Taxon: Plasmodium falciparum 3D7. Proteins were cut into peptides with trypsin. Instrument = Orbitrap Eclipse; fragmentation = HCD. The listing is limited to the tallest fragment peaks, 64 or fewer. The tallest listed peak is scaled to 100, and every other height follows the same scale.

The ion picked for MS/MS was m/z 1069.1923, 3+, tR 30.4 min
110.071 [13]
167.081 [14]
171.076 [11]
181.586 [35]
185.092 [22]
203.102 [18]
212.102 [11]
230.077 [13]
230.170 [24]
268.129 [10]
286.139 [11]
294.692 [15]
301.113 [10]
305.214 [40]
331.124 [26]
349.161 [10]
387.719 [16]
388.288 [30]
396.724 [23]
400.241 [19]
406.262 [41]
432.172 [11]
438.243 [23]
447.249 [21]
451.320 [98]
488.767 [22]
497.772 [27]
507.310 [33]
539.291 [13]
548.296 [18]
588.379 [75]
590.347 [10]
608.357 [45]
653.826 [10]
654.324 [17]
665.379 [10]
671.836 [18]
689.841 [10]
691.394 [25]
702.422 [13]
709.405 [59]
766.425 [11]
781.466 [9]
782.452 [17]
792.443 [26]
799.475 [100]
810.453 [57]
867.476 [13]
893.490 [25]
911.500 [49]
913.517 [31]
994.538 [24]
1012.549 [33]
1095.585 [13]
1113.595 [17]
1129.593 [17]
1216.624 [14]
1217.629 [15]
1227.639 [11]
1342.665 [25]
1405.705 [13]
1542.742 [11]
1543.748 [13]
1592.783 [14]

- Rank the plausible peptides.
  {"(tmtpro)-TTTTTTTTNDAEASTSTSSENPNHK(tmtpro)": "99%"}

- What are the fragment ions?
  110.071 (H immonium) | 185.092 (int TT-H2O) | 203.102 (int TT) | 212.102 (int NP) | 230.077 (int ND) | 294.692 (y2 2+) | 301.113 (int NDA) | 305.214 (cleaved tag) | 331.124 (int TND) | 349.161 (int PNH) | 400.241 (y4 2+) | 406.262 (b1) | 432.172 (int TTND) | 451.320 (y1) | 507.310 (b2) | 588.379 (y2) | 590.347 (b3-H2O) | 608.357 (b3) | 691.394 (b4-H2O) | 702.422 (y3) | 709.405 (b4) | 781.466 (y4-H2O) | 782.452 (y4-NH3) | 792.443 (b5-H2O) | 799.475 (y4) | 810.453 (b5) | 893.490 (b6-H2O) | 911.500 (b6) | 913.517 (y5) | 994.538 (b7-H2O) | 1012.549 (b7) | 1095.585 (b8-H2O) | 1113.595 (b8) | 1129.593 (y7) | 1216.624 (y8) | 1217.629 (y8 isotope) | 1227.639 (b9) | 1342.665 (b10) | 1542.742 (b12) | 1543.748 (b12 isotope) | 1592.783 (y12)

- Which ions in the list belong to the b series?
  b1, b2, b3, b4, b5, b6, b7, b8, b9, b10 and b12.

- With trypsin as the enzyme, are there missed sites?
  Zero missed sites.

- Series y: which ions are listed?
  y1, y2, y3, y4, y5, y7, y8 and y12.